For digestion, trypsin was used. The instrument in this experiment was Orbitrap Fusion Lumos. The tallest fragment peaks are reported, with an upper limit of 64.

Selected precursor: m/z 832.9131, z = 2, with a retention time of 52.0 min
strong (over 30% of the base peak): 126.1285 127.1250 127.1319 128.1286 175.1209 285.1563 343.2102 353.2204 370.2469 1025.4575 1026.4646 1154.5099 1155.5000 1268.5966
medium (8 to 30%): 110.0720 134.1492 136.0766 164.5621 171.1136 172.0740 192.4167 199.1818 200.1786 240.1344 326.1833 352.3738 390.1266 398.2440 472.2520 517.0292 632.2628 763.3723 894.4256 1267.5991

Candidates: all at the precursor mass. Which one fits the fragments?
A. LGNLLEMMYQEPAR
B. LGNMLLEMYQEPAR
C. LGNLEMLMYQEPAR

Choice A (LGNLLEMMYQEPAR).

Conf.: 99%
Annotation: 136.0766 imm. Y | 171.1136 b2 | 175.1209 y1 | 285.1563 b3 | 326.1833 y3-NH3 | 343.2102 y3 | 370.2469 a4 | 398.2440 b4 | 472.2520 y4 | 763.3723 y6 | 894.4256 y7 | 1025.4575 y8 | 1026.4646 y8 isotope | 1154.5099 y9 | 1267.5991 y10